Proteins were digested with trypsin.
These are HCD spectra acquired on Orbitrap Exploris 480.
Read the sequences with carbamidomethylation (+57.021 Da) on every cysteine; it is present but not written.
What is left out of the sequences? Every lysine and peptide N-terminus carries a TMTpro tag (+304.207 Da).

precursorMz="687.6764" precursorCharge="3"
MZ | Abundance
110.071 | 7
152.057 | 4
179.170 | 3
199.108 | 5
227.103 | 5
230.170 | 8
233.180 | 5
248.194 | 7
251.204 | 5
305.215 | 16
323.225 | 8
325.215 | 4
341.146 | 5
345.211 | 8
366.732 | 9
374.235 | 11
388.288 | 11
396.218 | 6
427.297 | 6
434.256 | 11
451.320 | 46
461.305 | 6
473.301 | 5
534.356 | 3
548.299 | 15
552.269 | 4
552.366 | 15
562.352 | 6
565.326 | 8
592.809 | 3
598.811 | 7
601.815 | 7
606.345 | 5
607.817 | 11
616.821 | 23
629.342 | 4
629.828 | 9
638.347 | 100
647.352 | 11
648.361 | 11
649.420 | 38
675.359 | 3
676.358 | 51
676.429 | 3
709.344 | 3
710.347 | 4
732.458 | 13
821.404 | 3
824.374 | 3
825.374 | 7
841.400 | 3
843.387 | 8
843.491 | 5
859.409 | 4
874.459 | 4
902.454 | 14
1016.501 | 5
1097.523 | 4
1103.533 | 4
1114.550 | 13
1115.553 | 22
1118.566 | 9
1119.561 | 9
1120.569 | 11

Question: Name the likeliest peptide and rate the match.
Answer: ENQPENSQT(ph)PTK, very strong, 99%

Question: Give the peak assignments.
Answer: b3 = 676.358, y1 = 451.320, y3 = 649.420, intact tag = 305.215, y2 = 552.366, b2 = 548.299, b5 = 902.454, y4-H3PO4 = 732.458, a3 = 648.361, b1 = 434.256, y4-H3PO4^2 = 366.732, internal PEN = 341.146, b6 = 1016.501, a5 = 874.459, y3^2 = 325.215, b7 = 1103.533, y2-H2O = 534.356

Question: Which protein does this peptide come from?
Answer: Cell division cycle protein 20 homolog (CDC20, Q12834), residues 98 to 109.

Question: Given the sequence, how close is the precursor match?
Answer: Calc. m/z 687.6764, error +0.1 ppm.

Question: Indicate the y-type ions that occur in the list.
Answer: y1, y2 and y3.

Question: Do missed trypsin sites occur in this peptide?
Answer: Zero.